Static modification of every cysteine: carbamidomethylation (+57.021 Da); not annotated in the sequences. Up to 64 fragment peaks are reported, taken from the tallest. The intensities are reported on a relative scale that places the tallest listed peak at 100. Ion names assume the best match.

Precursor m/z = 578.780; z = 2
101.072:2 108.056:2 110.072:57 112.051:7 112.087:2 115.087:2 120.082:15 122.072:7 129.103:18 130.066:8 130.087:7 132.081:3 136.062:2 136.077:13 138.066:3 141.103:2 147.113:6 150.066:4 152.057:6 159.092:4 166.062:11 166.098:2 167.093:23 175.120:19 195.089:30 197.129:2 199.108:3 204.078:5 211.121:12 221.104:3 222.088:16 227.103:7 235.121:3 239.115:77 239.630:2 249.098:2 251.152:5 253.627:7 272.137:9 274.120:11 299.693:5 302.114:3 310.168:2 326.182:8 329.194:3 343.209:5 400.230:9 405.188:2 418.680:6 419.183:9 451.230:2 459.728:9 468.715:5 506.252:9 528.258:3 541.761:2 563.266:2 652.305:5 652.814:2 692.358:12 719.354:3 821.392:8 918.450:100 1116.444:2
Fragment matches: 110.072 (immonium H), 112.087 (immonium R-NH3), 136.077 (immonium Y), 159.092 (immonium W), 175.120 (y1), 199.108 (internal PQ(+0.98)-CO), 211.121 (a2), 221.104 (b2-H2O), 227.103 (internal PQ(+0.98)), 235.121 (internal HP), 239.115 (b2), 326.182 (y3-NH3), 343.209 (y3), 459.728 (y7++), 528.258 (y8++), 692.358 (y5), 821.392 (y6), 918.450 (y7)
Likeliest peptide: THPQ(+0.98)WYPAR
Reliability: firm, 99%
PTMs: deamidation on Q4; Chemical formula: C54H73N15O14; Backbone bonds with an ion: 6 of 8; Taxon: Homo sapiens; Observed mass: 1155.545 Da; Order not shown by the fragments: W5-Y6, P7-A8

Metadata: The sample comes from Homo sapiens. Conditions of this sample: material: cells; extract: HLA class I bound peptides (immunoprecipitation); fraction: SCX fraction 3. Fragmented using HCD.